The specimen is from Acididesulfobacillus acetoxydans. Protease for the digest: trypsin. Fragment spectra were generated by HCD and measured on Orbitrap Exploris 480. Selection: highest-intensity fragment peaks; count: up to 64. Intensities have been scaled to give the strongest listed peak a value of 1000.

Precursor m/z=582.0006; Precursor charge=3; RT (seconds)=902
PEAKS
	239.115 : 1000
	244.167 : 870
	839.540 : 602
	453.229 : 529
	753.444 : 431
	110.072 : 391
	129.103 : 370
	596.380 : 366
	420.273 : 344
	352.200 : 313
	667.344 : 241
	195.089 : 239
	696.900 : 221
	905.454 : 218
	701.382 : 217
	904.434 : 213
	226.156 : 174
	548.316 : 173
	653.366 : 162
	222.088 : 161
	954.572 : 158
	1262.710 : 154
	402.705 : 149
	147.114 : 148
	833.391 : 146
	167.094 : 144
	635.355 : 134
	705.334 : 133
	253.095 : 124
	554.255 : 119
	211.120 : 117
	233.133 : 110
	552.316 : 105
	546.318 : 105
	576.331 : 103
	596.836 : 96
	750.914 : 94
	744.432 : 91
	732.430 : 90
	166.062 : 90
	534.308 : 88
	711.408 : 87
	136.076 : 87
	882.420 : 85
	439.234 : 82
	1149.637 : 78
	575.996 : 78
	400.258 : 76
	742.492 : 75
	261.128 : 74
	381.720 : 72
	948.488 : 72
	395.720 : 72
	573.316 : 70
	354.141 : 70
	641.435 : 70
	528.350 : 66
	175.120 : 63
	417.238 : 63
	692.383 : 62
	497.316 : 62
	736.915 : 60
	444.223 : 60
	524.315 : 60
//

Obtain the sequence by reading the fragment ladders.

The uncharged mass of the precursor at m/z 582.0006 (3+) is 1742.980 Da.

y ladder (C-terminus first), start = water + proton (19.018):
y1 147.114: +128.096 = K
y2 244.167: +97.053 = P
y(n) 400.258: +156.091 = a gap that could be R, or G + V
y(n) 528.350: +128.092 = K
y(n) 641.435: +113.085 = L/I
y(n) 742.492: +101.057 = T
y(n) 839.540: +97.048 = P
y(n) 954.572: +115.032 = D
End of the y ladder to MH+: 789.42 = a gap of unknown composition

b ladder from the N-terminus, baseline proton = 1.007:
b2 239.115: +238.108 = a gap that could be H + T
b3 352.200: +113.085 = L/I
b4 439.234: +87.034 = S
b5 552.316: +113.082 = L/I
b6 653.366: +101.050 = T
b8 905.454: +252.088 = a gap that could be D + H

The complement of y 954.572 lies 137.06 from b 653.366: H

Reading, N- to C-terminus: (238.108 Da)LSLTHDPTLK(156.091 Da)PK (unresolved stretches are given as masses). I and L are not distinguished.

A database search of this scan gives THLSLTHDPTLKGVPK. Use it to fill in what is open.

TH weighs 238.107, for the gap of 238.108.
GV weighs 156.090, for the gap of 156.091.
Peptide mass: 1742.968 Da (calculated).

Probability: 0.99
Annotated peaks: [(110.072, "immonium H"), (129.103, "y1-H2O"), (147.114, "y1"), (211.120, "a2"), (226.156, "y2-H2O"), (239.115, "b2"), (244.167, "y2"), (253.095, "HD internal"), (352.200, "b3"), (354.141, "THD internal"), (395.720, "b7++"), (400.258, "y4"), (420.273, "y8++"), (439.234, "b4"), (444.223, "b8-H2O++"), (453.229, "b8++"), (528.350, "y5"), (534.308, "b5-H2O"), (546.318, "y10++"), (548.316, "y15+++"), (552.316, "b5"), (575.996, "parent-H2O+++"), (576.331, "parent-NH3+++"), (596.380, "PTLKGV internal"), (596.836, "y11++"), (635.355, "b6-H2O"), (641.435, "y6"), (653.366, "b6"), (692.383, "b13-H2O++"), (696.900, "y13++"), (701.382, "b13++"), (742.492, "y7"), (744.432, "y14-H2O++"), (750.914, "b14++"), (753.444, "y14++"), (839.540, "y8"), (905.454, "b8"), (954.572, "y9")]